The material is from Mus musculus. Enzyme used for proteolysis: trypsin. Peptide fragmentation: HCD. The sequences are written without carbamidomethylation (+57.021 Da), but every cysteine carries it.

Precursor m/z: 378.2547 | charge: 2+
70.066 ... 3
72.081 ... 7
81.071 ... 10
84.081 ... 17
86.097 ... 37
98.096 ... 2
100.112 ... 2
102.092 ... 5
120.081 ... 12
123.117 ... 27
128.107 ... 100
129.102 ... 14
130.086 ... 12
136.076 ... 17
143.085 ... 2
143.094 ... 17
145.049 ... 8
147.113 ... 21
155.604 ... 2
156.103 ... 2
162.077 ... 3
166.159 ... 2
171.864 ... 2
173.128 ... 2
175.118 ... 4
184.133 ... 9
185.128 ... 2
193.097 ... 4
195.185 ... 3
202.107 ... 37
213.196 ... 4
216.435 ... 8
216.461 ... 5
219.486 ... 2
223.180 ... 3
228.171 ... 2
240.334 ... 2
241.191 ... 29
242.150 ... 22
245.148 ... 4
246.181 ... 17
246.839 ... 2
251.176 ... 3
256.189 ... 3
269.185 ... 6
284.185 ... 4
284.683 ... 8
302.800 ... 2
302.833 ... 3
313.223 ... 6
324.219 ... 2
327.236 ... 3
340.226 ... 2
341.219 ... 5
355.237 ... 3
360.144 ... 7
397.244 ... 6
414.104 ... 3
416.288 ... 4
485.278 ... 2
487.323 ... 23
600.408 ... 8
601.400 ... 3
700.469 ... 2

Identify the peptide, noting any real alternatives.
[+42.0106]-IIAGLVK (probable, 90%)

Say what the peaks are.
immonium V: 72.08
immonium K-17: 84.08
immonium L/I: 86.10
a1: 128.11
y1-18: 129.10
y1-17: 130.09
y1: 147.11
b1: 156.10
int(IA): 185.13
y2-18: 228.17
a2: 241.19
int(IAG): 242.15
y2: 246.18
b2-18: 251.18
b2: 269.19
b3: 340.23
int(AGLV): 341.22
int(IAGL): 355.24
b4: 397.24
y4: 416.29
y5: 487.32
y6: 600.41

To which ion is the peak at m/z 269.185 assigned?
That's b2 at m/z 269.185, in other words the first 2 residues (II), charge 1+.

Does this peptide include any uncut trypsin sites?
Missed sites: 0.

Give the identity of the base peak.
At m/z 128.107 the ion is a1, which denotes the first residue (I), charge 1+, minus CO.